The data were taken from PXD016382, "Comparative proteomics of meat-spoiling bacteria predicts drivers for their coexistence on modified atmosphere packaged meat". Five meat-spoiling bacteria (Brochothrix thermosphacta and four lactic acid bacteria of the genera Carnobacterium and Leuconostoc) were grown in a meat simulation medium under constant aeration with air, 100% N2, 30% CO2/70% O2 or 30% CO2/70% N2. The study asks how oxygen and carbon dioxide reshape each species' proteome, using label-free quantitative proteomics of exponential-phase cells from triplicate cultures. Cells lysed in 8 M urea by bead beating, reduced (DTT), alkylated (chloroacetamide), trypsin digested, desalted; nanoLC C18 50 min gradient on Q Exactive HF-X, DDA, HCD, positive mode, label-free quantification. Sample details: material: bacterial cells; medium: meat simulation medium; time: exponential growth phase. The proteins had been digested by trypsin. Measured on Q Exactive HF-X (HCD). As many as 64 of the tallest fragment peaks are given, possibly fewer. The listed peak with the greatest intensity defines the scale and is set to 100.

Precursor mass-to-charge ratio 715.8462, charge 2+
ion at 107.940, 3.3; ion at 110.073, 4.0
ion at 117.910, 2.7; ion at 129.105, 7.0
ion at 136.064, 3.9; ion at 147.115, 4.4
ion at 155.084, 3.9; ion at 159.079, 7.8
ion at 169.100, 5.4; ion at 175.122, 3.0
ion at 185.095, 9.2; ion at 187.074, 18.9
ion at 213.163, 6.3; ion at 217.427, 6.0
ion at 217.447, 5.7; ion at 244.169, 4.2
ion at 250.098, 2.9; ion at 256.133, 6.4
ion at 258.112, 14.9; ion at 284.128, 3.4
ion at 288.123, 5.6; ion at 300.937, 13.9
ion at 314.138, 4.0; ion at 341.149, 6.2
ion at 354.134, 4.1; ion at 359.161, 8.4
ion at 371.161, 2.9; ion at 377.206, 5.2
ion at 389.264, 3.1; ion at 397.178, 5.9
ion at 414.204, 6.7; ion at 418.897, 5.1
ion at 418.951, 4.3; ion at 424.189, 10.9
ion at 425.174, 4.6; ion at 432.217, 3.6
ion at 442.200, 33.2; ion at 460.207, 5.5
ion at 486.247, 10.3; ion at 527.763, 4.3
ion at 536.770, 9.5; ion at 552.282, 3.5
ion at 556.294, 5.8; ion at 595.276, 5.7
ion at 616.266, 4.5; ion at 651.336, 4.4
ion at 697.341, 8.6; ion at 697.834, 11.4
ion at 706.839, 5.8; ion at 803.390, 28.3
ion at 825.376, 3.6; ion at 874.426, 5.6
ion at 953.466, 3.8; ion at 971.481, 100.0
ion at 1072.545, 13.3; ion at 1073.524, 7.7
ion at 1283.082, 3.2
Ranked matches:
- GEATTPAPEAETEK - confident, 99%
Chemical formula: C59H95N15O26
Mass error: +14.4 ppm
Intensity explained: 59%
Bonds covered: 8 of 13
Measured neutral mass: 1429.678 Da
Residues whose order the peaks leave open: G1-E2, P8-E11, T12-E13
Labelled peaks: y1 (147.115); y3 (377.206); y7 (803.390); y8 (874.426); y9 (971.481); y9(2+) (486.247); y10(2+) (536.770); b2 (187.074); b3 (258.112); b4 (359.161); b5 (460.207); y1-18 (129.105); y9-18 (953.466); y10-18(2+) (527.763); b4-18 (341.149); b5-18 (442.200); a2 (159.079); a5 (432.217); precursor-18(2+) (706.839); internal PA (169.100); internal PAPEAE (595.276)